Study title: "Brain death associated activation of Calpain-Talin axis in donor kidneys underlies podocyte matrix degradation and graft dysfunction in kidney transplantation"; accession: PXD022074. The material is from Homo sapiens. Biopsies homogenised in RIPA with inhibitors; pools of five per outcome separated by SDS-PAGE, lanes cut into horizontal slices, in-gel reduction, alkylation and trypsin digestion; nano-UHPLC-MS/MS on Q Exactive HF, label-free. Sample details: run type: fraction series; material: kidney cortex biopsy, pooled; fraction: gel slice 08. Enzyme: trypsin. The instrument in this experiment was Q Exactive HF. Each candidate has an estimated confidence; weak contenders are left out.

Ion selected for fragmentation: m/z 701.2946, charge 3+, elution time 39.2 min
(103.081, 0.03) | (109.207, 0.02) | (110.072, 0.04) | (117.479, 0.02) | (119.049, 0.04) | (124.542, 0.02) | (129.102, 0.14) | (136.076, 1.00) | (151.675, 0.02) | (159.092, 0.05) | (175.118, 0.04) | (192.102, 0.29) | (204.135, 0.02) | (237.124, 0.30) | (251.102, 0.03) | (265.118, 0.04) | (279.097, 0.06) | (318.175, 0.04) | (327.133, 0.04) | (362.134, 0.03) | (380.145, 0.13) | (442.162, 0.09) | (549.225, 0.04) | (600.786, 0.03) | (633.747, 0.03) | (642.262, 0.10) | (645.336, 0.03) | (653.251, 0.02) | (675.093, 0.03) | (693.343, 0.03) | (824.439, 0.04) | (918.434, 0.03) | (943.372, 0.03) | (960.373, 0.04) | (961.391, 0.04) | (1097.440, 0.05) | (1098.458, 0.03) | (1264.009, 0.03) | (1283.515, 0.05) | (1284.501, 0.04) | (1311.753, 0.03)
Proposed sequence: YTDYYIWHDC[+57.0215]THENGK
Match confidence: 90%
Formula: C94H124N24O30S
Calculated monoisotopic mass: 2100.8636 Da
Error: -0.8 ppm
Bond coverage: 7 of 15
Measured neutral mass: 2100.862 Da
Order taken from the database: Y1-T2, Y4-I6, D9-E13, G15-K16
Identified fragments: 136.076 = imm Y | 237.124 = a2 | 129.102 = y1-H2O | 380.145 = b3 | 642.262 = y10 2+ | 442.162 = int. DYY | 279.097 = int. DY | 1097.440 = y9 | 1283.515 = y10 | 159.092 = imm W | 327.133 = int. YY | 960.373 = y8 | 265.118 = b2 | 318.175 = y3 | 110.072 = imm H | 549.225 = y9 2+ | 961.391 = y15-NH3 2+ | 251.102 = int. DY-CO | 943.372 = y8-NH3 | 633.747 = y10-NH3 2+ | 362.134 = b3-H2O | 204.135 = y2